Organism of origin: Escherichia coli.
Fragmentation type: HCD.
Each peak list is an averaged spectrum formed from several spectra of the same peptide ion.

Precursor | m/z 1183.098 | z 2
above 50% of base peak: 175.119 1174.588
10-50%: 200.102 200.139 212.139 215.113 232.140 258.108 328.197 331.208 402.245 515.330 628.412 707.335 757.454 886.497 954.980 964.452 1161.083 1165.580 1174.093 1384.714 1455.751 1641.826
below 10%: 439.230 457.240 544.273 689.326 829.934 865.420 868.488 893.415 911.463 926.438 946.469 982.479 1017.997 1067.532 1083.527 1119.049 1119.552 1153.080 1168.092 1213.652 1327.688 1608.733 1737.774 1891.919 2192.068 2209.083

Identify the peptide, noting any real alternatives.
KAQESYWAGNSTREELLAVGR (secure, 99%)

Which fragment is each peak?
* 1174.59 = precursor-NH3++
* 175.12 = y1
* 628.41 = y6
* 1174.09 = precursor-H2O++
* 954.98 = y17++
* 402.25 = y4
* 232.14 = y2
* 757.45 = y7
* 200.10 = internal-AQ
* 258.11 = internal-QE
* 1384.71 = y13-NH3
* 1455.75 = y14-NH3
* 331.21 = y3
* 215.11 = y2-NH3
* 515.33 = y5
* 886.50 = y8
* 328.20 = b3
* 200.14 = b2
* 1641.83 = y15-NH3
* 707.34 = b6
* 964.45 = b8
* 1213.65 = y11-NH3
* 1119.55 = y20++ iso1
* 544.27 = b5
* 439.23 = b4-H2O
* 865.42 = a7
* 893.42 = b7
* 868.49 = y8-H2O
* 689.33 = b6-H2O
* 457.24 = b4
* 829.93 = y15++
* 911.46 = y16++
* 1737.77 = b15
* 1018.00 = b18++
* 1119.05 = y20++
* 1327.69 = y12-NH3
* 982.48 = b17++
* 1067.53 = b19++
* 1083.53 = y19++
* 1891.92 = y17-NH3
* 1608.73 = b14